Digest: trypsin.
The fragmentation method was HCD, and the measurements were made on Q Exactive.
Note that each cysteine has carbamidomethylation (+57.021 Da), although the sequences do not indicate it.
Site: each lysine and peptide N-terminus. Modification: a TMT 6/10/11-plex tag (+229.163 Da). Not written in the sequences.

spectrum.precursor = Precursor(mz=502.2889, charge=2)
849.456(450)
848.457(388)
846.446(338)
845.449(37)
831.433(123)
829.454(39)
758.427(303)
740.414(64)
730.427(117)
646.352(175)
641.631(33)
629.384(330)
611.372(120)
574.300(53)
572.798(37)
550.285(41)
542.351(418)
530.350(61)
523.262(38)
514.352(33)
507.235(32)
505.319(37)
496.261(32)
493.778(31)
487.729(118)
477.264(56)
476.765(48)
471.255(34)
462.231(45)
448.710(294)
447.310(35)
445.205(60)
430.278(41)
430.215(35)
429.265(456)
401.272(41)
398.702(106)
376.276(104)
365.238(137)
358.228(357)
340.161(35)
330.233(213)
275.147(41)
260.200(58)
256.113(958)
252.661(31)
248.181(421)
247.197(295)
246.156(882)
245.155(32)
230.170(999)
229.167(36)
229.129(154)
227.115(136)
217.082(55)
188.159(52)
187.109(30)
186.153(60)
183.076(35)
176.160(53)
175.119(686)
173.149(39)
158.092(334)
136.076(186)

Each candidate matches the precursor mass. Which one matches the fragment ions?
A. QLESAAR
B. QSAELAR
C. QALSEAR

Chosen: C (QALSEAR).

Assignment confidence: firm
Marked peaks: 158.092 (y1-NH3) | 175.119 (y1) | 217.082 (SE internal) | 229.129 (y2-NH3) | 230.170 (whole tag) | 246.156 (y2) | 330.233 (a1) | 358.228 (b1) | 401.272 (a2) | 429.265 (b2) | 445.205 (y4-NH3) | 462.231 (y4) | 493.778 (prec-NH3++) | 514.352 (a3) | 542.351 (b3) | 611.372 (b4-H2O) | 629.384 (b4) | 646.352 (y6) | 730.427 (a5) | 740.414 (b5-H2O) | 758.427 (b5)